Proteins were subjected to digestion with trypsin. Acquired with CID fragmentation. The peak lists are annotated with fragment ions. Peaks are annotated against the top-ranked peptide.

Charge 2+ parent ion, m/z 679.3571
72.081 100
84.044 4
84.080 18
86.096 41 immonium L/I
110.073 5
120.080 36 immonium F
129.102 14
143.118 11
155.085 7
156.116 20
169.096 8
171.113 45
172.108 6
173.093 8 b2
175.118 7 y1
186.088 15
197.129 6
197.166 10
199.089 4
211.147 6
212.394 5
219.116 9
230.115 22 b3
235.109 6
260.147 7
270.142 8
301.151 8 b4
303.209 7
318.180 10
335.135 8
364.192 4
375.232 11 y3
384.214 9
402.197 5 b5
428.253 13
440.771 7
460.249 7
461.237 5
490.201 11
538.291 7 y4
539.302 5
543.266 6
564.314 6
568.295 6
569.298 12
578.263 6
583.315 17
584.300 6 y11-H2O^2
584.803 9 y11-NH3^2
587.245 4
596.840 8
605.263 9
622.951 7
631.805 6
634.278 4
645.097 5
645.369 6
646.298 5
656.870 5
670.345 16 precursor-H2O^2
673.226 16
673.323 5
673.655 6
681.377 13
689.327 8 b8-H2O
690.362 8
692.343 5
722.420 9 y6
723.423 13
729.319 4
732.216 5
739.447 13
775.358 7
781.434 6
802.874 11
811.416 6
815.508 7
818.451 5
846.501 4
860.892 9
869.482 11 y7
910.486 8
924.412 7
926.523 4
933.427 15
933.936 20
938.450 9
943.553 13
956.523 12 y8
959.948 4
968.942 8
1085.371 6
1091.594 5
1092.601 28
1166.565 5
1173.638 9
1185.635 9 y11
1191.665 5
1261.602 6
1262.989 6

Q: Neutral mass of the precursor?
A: Evaluating 2 × (m/z − 1.00728) gives 1356.700 Da.

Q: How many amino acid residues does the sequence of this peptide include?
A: 13 residues long.

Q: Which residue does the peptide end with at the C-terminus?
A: Arginine [R].

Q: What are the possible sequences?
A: ATGATSFALYSLR - very high, 99%